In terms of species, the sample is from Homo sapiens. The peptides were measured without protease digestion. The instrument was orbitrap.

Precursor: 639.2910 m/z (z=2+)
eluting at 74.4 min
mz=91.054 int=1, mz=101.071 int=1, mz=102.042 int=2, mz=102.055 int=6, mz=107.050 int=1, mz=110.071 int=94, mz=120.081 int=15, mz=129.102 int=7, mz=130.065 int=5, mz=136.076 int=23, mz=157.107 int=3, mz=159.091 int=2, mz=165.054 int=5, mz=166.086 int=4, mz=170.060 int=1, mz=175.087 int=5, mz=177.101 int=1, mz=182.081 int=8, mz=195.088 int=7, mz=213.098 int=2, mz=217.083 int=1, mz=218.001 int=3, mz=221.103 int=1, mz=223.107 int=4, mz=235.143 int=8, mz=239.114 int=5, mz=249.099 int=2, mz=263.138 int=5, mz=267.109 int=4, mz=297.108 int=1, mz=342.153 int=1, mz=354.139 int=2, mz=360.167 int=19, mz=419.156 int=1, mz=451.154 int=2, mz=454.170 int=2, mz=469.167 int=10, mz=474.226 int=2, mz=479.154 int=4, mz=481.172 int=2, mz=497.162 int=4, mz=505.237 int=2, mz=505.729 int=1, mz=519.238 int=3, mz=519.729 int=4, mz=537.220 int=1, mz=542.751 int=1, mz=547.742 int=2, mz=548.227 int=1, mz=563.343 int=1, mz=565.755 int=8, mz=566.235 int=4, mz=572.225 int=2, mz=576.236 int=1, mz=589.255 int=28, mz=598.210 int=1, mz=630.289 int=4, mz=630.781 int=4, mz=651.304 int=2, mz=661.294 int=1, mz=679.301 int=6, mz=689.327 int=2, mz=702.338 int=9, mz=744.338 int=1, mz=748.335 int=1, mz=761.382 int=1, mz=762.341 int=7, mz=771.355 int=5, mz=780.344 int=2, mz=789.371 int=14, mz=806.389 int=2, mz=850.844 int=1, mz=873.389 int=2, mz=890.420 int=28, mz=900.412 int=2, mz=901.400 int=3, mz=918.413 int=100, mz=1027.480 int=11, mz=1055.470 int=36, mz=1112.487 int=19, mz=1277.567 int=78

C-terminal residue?
Phenylalanine, symbol F.

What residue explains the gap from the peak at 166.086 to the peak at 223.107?
With a residue mass of 57.021, glycine (G) matches the gap of 57.021.

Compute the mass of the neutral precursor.
1276.567 Da; that is (m/z − 1.00728) times 2.

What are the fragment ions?
y1 +F at 166.086, y2 +G at 223.107, y3 +H at 360.167, y5 +SE at 576.236, y6 +L at 689.327, b3 +RWM at 474.226, b4 +D at 589.255, b5 +L at 702.338, b6 +S at 789.371, b7 +E at 918.413, b8 +H at 1055.470, b9 +G at 1112.487, y3-H2O at 342.153, b4-NH3 at 572.225, b6-H2O at 771.355, b7-H2O at 900.412, b8-H2O++ at 519.238, b8-NH3++ at 519.729, b9-H2O++ at 547.742, a7 at 890.420, a8 at 1027.480, p-H2O++ at 630.289, p-NH3++ at 630.781, p at 1277.567, HG internal at 195.088, SE internal at 217.083, EH-CO internal at 239.114, EH-H2O internal at 249.099, EH internal at 267.109, SEH internal at 354.139, Imm-E at 102.055, Imm-H at 110.071, Imm-F at 120.081, Imm-W at 159.091

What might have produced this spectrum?
1. RWMDLSEHGF	almost certain

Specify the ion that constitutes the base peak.
What appears at m/z 918.413 is b7, namely the first 7 residues (RWMDLSE), charge 1+.

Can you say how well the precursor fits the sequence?
The calculated m/z comes out at 639.2902, for an error of +1.2 ppm.